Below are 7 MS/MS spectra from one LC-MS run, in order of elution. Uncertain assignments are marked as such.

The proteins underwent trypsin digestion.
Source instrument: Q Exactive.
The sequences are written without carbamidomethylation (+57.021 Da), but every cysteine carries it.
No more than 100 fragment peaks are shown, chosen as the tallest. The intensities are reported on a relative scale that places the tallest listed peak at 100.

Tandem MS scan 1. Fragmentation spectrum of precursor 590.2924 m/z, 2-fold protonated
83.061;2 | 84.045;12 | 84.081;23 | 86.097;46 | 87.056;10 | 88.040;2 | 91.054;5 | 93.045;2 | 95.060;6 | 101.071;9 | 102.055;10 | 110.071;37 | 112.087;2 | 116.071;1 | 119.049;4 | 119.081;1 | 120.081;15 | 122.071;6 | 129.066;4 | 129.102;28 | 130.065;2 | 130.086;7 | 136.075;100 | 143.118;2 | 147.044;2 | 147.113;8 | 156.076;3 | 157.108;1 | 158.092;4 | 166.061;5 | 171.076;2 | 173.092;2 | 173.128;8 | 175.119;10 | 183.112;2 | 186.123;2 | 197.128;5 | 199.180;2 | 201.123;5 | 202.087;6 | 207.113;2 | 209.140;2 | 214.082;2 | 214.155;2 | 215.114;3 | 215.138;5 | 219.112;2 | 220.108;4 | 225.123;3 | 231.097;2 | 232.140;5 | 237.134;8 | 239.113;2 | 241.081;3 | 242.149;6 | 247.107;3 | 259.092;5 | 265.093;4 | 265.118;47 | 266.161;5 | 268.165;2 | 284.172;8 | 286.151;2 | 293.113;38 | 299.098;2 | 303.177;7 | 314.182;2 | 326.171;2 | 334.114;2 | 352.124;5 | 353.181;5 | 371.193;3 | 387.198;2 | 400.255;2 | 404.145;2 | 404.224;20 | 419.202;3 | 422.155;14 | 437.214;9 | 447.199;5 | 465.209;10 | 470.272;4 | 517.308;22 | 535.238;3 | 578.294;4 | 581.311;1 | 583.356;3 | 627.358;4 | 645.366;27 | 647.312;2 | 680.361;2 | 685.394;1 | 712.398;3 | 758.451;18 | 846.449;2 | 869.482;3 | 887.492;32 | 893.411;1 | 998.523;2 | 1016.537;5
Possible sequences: unassigned
Measured neutral mass: 1178.570 Da
Several fragments fit a peptide of similar m/z: YEELQITAGR (2+, m/z 590.30): 175.12 = y1, 232.14 = y2, 293.11 = b2, 303.18 = y3, 404.22 = y4, 422.16 = b3, 517.31 = y5, 535.24 = b4, 645.37 = y6, 758.45 = y7, 887.49 = y8, 1016.54 = y9

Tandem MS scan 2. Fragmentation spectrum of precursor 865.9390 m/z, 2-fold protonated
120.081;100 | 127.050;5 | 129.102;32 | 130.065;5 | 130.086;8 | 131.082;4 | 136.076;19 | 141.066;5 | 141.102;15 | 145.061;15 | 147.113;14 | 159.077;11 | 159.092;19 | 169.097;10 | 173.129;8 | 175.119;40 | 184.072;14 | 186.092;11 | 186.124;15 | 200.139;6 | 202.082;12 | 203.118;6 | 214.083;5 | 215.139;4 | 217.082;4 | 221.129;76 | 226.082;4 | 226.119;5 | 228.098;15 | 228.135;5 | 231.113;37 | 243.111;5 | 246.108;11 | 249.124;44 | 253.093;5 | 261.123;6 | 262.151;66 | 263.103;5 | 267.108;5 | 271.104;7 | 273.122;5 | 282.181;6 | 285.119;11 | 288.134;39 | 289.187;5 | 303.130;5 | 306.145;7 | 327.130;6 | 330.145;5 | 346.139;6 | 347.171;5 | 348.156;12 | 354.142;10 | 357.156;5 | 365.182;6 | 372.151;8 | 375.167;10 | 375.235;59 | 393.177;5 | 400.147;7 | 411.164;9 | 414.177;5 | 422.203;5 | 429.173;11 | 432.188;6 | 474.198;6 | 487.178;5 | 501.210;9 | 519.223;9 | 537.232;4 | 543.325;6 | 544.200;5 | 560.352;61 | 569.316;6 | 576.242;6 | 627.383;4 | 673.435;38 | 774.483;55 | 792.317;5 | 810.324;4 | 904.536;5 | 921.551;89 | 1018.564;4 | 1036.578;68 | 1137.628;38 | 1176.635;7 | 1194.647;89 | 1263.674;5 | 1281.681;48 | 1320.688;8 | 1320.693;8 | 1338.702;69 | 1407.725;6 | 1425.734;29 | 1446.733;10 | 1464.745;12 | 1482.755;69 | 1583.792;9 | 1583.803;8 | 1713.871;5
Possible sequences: unknown
Measured neutral mass: 1729.863 Da

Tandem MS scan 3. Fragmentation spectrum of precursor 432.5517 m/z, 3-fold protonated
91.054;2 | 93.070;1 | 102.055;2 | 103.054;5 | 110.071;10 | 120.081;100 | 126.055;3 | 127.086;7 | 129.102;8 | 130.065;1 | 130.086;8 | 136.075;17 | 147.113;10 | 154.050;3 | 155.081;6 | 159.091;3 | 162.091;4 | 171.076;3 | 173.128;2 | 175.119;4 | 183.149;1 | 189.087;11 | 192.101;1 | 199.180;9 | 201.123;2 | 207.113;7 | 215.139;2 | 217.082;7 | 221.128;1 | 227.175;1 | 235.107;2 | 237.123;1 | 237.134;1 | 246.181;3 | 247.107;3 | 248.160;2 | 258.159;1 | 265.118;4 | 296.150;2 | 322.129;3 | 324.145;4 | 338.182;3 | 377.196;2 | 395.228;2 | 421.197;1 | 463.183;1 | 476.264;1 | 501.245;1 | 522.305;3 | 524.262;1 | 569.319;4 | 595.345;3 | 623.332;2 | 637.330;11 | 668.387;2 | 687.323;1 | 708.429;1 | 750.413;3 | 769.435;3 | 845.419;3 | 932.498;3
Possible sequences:
* FSRAFYFMAR (45%)
* anything else (55%)
Measured neutral mass: 1294.633 Da
What each peak is: 120.08 = F immonium, 136.08 = Y immonium, 175.12 = y1, 207.11 = a2, 235.11 = b2, 377.20 = y3, 524.26 = y4, 687.32 = y5

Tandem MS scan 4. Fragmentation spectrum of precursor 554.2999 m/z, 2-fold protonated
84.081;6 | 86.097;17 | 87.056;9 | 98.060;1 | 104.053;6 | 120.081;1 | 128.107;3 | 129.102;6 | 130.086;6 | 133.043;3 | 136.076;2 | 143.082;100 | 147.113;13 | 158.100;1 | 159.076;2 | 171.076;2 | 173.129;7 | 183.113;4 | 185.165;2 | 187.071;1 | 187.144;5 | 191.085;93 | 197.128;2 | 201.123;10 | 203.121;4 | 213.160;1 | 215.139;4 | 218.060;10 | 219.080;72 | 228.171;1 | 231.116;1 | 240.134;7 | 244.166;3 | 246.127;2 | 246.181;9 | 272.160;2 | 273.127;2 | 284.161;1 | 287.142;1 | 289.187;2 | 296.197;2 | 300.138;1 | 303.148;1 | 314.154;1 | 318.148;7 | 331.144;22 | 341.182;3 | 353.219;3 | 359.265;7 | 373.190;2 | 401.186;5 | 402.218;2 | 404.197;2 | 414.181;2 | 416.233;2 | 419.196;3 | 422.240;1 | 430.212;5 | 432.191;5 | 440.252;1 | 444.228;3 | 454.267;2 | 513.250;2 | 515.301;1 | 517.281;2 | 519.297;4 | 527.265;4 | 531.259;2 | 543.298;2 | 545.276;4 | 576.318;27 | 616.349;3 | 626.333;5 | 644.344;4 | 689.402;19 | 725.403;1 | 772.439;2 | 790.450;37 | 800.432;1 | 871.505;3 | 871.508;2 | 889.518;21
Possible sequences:
* M(ox)AKKNCLVK (50%)
* anything else (50%)
Measured neutral mass: 1106.585 Da
What each peak is: 84.08 = K-NH3 immonium, 86.10 = L/I immonium, 87.06 = N immonium, 104.05 = M immonium, 129.10 = y1-H2O, 130.09 = y1-NH3, 133.04 = C(cam) immonium, 147.11 = y1, 191.09 = a2, 219.08 = b2, 228.17 = y2-H2O, 246.18 = y2, 359.27 = y3, 373.19 = internal CLV, 519.30 = y4

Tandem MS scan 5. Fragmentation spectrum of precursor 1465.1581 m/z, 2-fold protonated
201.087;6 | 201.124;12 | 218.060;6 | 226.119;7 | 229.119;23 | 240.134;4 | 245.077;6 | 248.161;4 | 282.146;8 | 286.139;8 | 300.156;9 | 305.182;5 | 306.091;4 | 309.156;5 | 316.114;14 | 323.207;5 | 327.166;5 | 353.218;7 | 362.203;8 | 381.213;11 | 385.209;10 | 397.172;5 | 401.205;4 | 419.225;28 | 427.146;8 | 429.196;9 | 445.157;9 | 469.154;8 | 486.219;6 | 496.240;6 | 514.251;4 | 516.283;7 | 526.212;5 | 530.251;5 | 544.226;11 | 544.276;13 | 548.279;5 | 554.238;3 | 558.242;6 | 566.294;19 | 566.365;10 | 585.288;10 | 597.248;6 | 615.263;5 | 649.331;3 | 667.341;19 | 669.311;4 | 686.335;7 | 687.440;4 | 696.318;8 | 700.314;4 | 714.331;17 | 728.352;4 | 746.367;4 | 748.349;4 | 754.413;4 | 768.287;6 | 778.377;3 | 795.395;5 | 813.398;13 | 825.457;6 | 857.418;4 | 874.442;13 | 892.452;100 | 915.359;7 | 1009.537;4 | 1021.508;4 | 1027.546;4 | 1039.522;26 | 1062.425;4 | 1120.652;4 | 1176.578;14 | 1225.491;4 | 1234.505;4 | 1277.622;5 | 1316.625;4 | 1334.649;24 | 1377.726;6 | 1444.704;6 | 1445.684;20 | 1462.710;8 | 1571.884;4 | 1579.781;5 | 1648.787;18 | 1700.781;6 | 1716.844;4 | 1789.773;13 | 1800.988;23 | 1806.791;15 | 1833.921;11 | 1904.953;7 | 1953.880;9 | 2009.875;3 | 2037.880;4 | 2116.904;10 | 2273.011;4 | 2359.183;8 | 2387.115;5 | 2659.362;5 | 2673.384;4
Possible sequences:
* VEAEDLGVYYCFQGSHFPYTFGGGTK (99%)
Mods: only the fixed ones | Theoretical neutral mass: 2928.3065 Da | Backbone bonds with an ion: 13 of 25 | Measured neutral mass: 2928.302 Da
What each peak is: 201.12 = a2, 229.12 = b2, 248.16 = y2, 282.15 = b3-H2O, 286.14 = internal DLG, 300.16 = b3, 305.18 = y3, 316.11 = internal AED, 362.20 = y4, 385.21 = internal DLGV, 401.21 = a4, 419.23 = y5, 429.20 = b4, 445.16 = internal EAED, 526.21 = b5-H2O, 544.23 = b5, 548.28 = y6-H2O, 566.29 = y6, 649.33 = y7-H2O, 667.34 = y7, 669.31 = y13-H2O^2+, 686.34 = a7, 696.32 = b7-H2O, 714.33 = b7, 795.40 = b8-H2O, 813.40 = b8, 2273.01 = y20

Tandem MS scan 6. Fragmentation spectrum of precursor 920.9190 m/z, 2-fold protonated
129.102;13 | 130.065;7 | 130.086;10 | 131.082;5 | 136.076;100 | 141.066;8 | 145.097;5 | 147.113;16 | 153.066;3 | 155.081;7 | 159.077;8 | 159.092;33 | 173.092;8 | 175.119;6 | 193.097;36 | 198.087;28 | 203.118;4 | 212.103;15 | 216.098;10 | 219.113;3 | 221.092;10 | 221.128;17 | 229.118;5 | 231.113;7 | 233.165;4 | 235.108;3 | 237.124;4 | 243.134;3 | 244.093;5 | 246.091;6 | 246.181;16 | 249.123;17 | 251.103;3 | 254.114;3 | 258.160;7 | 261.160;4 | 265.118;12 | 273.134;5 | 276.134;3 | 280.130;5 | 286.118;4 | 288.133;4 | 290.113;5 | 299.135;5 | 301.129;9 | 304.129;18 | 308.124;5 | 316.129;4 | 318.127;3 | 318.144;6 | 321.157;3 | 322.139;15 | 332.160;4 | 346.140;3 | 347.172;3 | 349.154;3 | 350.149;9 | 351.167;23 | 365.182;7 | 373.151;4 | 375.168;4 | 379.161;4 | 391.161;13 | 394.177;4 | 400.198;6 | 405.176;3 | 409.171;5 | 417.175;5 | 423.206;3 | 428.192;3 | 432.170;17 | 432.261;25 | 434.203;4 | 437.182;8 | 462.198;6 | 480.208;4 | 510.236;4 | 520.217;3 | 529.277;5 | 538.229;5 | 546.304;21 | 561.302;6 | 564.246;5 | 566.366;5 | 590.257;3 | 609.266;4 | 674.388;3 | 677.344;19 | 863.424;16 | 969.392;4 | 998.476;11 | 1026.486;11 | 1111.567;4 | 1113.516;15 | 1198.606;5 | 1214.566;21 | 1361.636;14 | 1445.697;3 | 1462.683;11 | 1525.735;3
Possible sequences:
* ASGYTFTSYYMHWVK (99%)
Mods: none | Theoretical neutral mass: 1839.8290 Da | Backbone bonds with an ion: 11 of 14 | Measured neutral mass: 1839.823 Da
What each peak is: 129.10 = y1-H2O, 130.09 = y1-NH3, 131.08 = a2, 136.08 = Y immonium, 141.07 = b2-H2O, 147.11 = y1, 159.08 = b2, 159.09 = W immonium, 198.09 = b3-H2O, 216.10 = b3, 246.18 = y2, 290.11 = internal SGY-H2O, 304.13 = internal GYT-H2O, 308.12 = internal SGY, 322.14 = internal GYT, 351.17 = a4, 379.16 = b4, 409.17 = internal SGYT, 432.17 = internal YMH, 432.26 = y3, 462.20 = b5-H2O, 480.21 = b5, 609.27 = b6-H2O, 863.42 = y6, 1026.49 = y7, 1113.52 = y8, 1214.57 = y9, 1361.64 = y10, 1462.68 = y11

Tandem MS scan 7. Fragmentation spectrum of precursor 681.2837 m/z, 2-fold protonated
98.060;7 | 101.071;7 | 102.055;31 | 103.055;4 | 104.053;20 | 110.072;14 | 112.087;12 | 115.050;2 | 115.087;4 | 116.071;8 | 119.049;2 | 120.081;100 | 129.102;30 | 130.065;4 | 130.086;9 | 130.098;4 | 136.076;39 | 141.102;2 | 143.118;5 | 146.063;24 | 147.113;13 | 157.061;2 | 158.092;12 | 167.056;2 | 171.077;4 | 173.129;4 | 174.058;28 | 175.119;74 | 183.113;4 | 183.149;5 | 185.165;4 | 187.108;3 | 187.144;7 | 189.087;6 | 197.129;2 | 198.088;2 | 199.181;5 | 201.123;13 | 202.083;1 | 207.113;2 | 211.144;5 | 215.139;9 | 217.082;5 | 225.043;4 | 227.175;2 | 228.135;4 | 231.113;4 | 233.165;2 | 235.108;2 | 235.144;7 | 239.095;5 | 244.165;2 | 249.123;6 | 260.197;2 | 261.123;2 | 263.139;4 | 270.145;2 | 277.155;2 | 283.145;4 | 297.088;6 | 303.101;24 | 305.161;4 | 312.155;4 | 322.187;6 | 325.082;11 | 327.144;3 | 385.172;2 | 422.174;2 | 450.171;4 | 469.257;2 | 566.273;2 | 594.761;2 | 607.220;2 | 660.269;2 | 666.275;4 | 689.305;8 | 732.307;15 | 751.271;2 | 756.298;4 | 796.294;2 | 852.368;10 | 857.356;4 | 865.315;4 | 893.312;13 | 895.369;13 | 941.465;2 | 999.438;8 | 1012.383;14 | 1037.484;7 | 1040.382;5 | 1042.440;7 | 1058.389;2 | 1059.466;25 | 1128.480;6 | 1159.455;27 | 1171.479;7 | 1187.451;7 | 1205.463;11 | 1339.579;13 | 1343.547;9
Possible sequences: unidentified
Measured neutral mass: 1360.553 Da